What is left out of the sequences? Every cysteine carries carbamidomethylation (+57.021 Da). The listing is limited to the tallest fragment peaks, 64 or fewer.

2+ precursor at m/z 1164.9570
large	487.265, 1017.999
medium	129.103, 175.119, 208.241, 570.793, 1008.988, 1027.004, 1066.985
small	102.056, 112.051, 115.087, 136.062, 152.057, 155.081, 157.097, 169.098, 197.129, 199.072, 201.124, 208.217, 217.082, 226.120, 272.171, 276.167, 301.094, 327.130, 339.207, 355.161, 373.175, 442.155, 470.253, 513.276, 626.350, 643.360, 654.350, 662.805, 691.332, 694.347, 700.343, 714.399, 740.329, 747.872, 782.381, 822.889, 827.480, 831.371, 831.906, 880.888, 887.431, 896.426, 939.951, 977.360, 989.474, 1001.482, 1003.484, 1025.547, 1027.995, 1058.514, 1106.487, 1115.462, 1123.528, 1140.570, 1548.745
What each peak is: {"175.119": "y1+ +R", "276.167": "y2+ +T", "487.265": "y4+ +PN", "643.360": "y5+ +R", "714.399": "y6+ +A", "827.480": "y7+ +L", "1123.528": "y9+ +S(+79.97)E", "157.097": "b2+ +GV", "373.175": "b4+ +SE", "1025.547": "y9-H3PO4+", "1106.487": "y9-NH3+", "1140.570": "y10-H3PO4+", "570.793": "y10-H3PO4++", "226.120": "b3-H2O+", "355.161": "b4-H2O+", "654.350": "b7-H3PO4+", "129.103": "a2+", "102.056": "imm. E"}
Plausible peptides: {"GVSEVS(+79.97)IGS(+79.97)DDS(+79.97)ELARPNTR": "65%", "GVS(+79.97)EVSIGS(+79.97)DDS(+79.97)ELARPNTR": "20%", "GVS(+79.97)EVS(+79.97)IGSDDS(+79.97)ELARPNTR": "10%"}
The peaks do not settle the modification site.
Measured neutral mass: 2327.899 Da

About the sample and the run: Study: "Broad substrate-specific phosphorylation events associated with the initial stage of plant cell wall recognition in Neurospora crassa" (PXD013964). Species: Neurospora crassa. enzyme=trypsin. Instrument used: Q Exactive.